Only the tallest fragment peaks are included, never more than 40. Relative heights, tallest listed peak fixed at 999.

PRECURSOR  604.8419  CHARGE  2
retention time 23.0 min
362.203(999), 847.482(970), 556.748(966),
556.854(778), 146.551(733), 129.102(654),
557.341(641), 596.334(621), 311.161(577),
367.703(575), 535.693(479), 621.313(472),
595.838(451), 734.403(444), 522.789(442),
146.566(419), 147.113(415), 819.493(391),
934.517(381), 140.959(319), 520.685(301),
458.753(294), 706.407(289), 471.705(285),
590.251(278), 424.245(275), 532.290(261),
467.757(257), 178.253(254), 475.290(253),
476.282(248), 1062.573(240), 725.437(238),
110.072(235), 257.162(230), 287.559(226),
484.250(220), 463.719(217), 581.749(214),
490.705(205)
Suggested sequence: RTPEHLISQK
Estimated confidence: 0.99
Molecular formula: C52H89N17O16; Theoretical neutral mass: 1207.6673 Da; Mass error: +1.6 ppm; Cleavages seen: 6 of 9; Source protein: Breast cancer type 2 susceptibility protein (BRCA2, P51587); Residues: 2034-2043; Taxon: Homo sapiens; Measured neutral mass: 1207.669 Da
Peak labels: y1+ (147.113), y3+ (362.203), y4+ (475.290), y6+ (725.437), b4+ (484.250), b5+ (621.313), b5++ (311.161), b6+ (734.403), b6++ (367.703), b7+ (847.482), b7++ (424.245), b8+ (934.517), b8++ (467.757), b9+ (1062.573), y1-H2O+ (129.102), y2-H2O+ (257.162), b8-H2O++ (458.753), b9-H2O++ (522.789), a6+ (706.407), a7+ (819.493), prec-H2O++ (595.838), prec-NH3++ (596.334), immonium H (110.072)

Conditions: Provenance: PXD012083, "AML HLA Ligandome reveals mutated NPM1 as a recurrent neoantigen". Organism: Homo sapiens. Sample details: clinical group: acute myeloid leukemia; extract: HLA-bound peptides (immunoprecipitation). Which protease was used? None; the peptides were measured undigested. Dissociation method: HCD.